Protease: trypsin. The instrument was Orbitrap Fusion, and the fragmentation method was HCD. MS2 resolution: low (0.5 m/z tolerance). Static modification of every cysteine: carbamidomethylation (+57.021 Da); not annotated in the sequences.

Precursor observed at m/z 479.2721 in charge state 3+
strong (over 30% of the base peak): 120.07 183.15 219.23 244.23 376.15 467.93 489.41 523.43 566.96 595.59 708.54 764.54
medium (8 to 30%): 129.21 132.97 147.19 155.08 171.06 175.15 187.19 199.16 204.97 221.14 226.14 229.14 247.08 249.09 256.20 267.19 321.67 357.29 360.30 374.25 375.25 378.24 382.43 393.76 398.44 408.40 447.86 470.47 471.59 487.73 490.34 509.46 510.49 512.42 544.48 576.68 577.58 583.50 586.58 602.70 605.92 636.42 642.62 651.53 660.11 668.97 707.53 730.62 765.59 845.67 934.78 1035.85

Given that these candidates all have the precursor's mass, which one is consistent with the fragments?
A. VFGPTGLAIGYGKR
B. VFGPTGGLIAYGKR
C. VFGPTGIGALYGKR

It's C: VFGPTGIGALYGKR.

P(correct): 99%
Peak assignments:
mz,ion
175.15,y1
360.30,y3
523.43,y4
636.42,y5
707.53,y6
764.54,y7
934.78,y9
467.93,y9^2
566.96,y11^2
595.59,y12^2
668.97,y13^2
247.08,b2
229.14,b2-18
219.23,a2
120.07,imm. F
765.59,y7+i